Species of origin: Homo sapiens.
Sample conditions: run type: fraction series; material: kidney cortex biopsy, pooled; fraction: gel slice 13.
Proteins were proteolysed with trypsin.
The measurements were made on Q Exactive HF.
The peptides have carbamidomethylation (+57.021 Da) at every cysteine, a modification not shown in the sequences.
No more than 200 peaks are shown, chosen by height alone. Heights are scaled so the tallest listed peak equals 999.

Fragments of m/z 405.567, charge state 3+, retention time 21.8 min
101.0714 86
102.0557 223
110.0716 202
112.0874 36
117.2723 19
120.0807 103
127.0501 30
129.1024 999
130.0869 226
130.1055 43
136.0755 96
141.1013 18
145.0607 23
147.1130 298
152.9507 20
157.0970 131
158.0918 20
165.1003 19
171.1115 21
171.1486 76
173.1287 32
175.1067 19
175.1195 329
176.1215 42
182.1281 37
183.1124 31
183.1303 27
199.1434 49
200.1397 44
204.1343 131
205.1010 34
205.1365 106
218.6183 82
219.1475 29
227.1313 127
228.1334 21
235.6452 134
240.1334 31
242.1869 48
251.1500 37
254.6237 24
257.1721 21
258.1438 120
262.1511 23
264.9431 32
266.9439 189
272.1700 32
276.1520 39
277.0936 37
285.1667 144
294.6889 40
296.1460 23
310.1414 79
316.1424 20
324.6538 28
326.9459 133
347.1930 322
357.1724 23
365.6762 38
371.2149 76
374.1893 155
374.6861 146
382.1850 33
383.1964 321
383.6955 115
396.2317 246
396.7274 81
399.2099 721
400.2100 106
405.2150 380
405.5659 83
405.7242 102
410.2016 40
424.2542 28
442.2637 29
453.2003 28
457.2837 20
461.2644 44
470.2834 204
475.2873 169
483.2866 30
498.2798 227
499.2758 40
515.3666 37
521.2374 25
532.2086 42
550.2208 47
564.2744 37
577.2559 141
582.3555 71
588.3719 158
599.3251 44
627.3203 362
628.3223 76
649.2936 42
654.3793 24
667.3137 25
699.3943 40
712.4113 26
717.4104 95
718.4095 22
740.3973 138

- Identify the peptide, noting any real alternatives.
  RQNVELKAEK [firm, 99%]

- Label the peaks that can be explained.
  147.1130 -> y1; 276.1520 -> y2; 347.1930 -> y3; 475.2873 -> y4; 588.3719 -> y5; 294.6889 -> y5²⁺; 717.4104 -> y6; 285.1667 -> b2; 399.2099 -> b3; 498.2798 -> b4; 627.3203 -> b5; 740.3973 -> b6; 129.1024 -> y1-H2O; 130.0869 -> y1-NH3; 258.1438 -> y2-H2O; 382.1850 -> b3-NH3; 461.2644 -> b8-H2O²⁺; 257.1721 -> a2; 371.2149 -> a3; 470.2834 -> a4; 599.3251 -> a5; 712.4113 -> a6; 405.5659 -> parent³⁺; 442.2637 -> int ELKA; 101.0714 -> immonium Q; 102.0557 -> immonium E; 112.0874 -> immonium R-NH3; 130.1055 -> y1-H2O+i; 400.2100 -> b3+i; 628.3223 -> b5+i; 718.4095 -> y6+i

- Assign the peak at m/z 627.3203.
  The peak at m/z 627.3203 is the ion b5, which here means the first 5 residues (RQNVE), charge 1+.

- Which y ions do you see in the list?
  y1, y2, y3, y4, y5 and y6.

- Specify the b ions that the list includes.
  b2, b3, b4, b5 and b6.

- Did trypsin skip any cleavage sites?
  Yes; the enzyme missed 2, after R1 and K7.